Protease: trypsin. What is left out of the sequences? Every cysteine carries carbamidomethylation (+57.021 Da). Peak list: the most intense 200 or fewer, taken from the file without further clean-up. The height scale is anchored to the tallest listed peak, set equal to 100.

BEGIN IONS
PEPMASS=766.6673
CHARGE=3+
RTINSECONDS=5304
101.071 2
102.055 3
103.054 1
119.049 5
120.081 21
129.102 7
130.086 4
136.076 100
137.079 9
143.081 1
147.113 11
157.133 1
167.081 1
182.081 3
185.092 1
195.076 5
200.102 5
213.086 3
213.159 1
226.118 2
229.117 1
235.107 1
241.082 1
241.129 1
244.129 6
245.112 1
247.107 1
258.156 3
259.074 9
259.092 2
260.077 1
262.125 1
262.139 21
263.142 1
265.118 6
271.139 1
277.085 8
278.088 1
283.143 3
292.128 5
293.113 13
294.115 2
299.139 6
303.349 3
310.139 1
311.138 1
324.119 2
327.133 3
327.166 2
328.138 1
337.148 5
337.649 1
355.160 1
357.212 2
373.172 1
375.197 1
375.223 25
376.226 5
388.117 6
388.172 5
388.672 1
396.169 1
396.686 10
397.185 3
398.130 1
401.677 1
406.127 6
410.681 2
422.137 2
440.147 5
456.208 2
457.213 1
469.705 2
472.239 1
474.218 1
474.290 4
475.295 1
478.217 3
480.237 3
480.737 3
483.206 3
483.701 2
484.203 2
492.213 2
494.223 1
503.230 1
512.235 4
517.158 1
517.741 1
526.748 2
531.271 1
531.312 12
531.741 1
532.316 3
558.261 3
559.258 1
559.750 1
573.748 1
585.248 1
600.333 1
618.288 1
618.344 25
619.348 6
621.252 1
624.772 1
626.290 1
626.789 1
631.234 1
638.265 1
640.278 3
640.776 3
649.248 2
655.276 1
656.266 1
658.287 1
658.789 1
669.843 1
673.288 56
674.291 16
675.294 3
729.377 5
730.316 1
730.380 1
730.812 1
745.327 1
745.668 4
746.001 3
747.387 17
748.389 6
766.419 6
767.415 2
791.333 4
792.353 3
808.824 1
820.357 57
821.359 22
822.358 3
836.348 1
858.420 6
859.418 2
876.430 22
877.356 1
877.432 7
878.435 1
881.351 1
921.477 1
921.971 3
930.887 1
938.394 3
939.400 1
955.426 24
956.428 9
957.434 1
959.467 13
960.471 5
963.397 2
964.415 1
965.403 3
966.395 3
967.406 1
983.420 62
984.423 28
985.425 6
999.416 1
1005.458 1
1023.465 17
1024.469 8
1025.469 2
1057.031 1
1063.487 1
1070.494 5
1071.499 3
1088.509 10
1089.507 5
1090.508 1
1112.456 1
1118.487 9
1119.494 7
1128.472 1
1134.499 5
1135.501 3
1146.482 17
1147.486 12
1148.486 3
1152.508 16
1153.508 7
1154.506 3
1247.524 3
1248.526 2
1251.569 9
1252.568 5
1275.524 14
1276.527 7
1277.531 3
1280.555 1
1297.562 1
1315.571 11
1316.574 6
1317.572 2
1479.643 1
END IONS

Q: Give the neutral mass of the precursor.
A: In daltons, 2296.980, from (m/z − 1.00728) × 3.

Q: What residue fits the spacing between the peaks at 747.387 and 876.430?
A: Gap 129.043: glutamate (E), residue mass 129.043.

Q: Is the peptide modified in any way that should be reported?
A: Yes: oxidation on M11.

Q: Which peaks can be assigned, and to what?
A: 147.113 y1, 262.139 y2, 375.223 y3, 474.290 y4, 531.312 y5, 618.344 y6, 747.387 y7, 876.430 y8, 1023.465 y9, 512.235 y9++, 1152.508 y10, 1315.571 y11, 658.287 y11++, 258.156 b2, 558.261 b5, 673.288 b6, 337.148 b6++, 820.357 b7, 410.681 b7++, 983.420 b8, 492.213 b8++, 1146.482 b9, 573.748 b9++, 1275.524 b10, 638.265 b10++, 129.102 y1-H2O, 130.086 y1-NH3, 244.129 y2-H2O, 245.112 y2-NH3, 357.212 y3-H2O, 600.333 y6-H2O, 729.377 y7-H2O, 858.420 y8-H2O, 959.467 y9-CH4SO, 1005.458 y9-H2O, 480.237 y9-CH4SO++, 503.230 y9-H2O++, 1088.509 y10-CH4SO, 1134.499 y10-H2O, 1251.569 y11-CH4SO, 1297.562 y11-H2O, 626.290 y11-CH4SO++, 730.812 y12-H2O++, 241.129 b2-NH3, 655.276 b6-H2O, 656.266 b6-NH3, 401.677 b7-H2O++, 965.403 b8-H2O, 966.395 b8-NH3, 483.206 b8-H2O++, 483.701 b8-NH3++, 1128.472 b9-H2O, 955.426 a8, 1118.487 a9, 1247.524 a10, 213.159 int. VL, 229.117 int. LD, 241.082 int. EE-H2O, 259.074 int. EM[Oxidation]-H2O, 259.092 int. EE, 265.118 int. YE-CO, 277.085 int. EM[Oxidation], 283.143 int. FY-CO, 293.113 int. YE, 299.139 int. YY-CO, 311.138 int. FY, 327.133 int. YY, 373.172 int. ESGV, 388.117 int. EM[Oxidation]E-H2O, 406.127 int. EM[Oxidation]E, 422.137 int. YEM[Oxidation]-H2O, 440.147 int. YEM[Oxidation], 457.213 int. REGN, 102.055 imm(E), 120.081 imm(F), 136.076 imm(Y), 137.079 imm(Y) isotope, 260.077 int. EM[Oxidation]-H2O isotope, 263.142 y2 isotope, 278.088 int. EM[Oxidation] isotope, 294.115 int. YE isotope, 328.138 int. YY isotope, 337.649 b6++ isotope, 376.226 y3 isotope, 475.295 y4 isotope, 480.737 y9-CH4SO++ isotope, 484.203 b8-NH3++ isotope, 532.316 y5 isotope, 619.348 y6 isotope, 626.789 y11-CH4SO++ isotope, 658.789 y11++ isotope, 674.291 b6 isotope, 675.294 b6 2nd isotope, 730.380 y7-H2O isotope, 748.389 y7 isotope, 821.359 b7 isotope, 822.358 b7 2nd isotope, 859.418 y8-H2O isotope, 877.432 y8 isotope, 878.435 y8 2nd isotope, 956.428 a8 isotope, 957.434 a8 2nd isotope, 960.471 y9-CH4SO isotope, 967.406 b8-NH3 isotope, 984.423 b8 isotope, 985.425 b8 2nd isotope, 1024.469 y9 isotope, 1025.469 y9 2nd isotope, 1089.507 y10-CH4SO isotope, 1090.508 y10-CH4SO 2nd isotope, 1119.494 a9 isotope, 1135.501 y10-H2O isotope, 1147.486 b9 isotope, 1148.486 b9 2nd isotope, 1153.508 y10 isotope, 1154.506 y10 2nd isotope, 1248.526 a10 isotope, 1252.568 y11-CH4SO isotope, 1276.527 b10 isotope, 1277.531 b10 2nd isotope, 1316.574 y11 isotope, 1317.572 y11 2nd isotope

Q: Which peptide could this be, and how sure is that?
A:
- TREGNDFYYEM[Oxidation]EESGVLDK [99%]

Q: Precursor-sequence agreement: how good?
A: Error in ppm: +0.3 (calculated m/z 766.6671).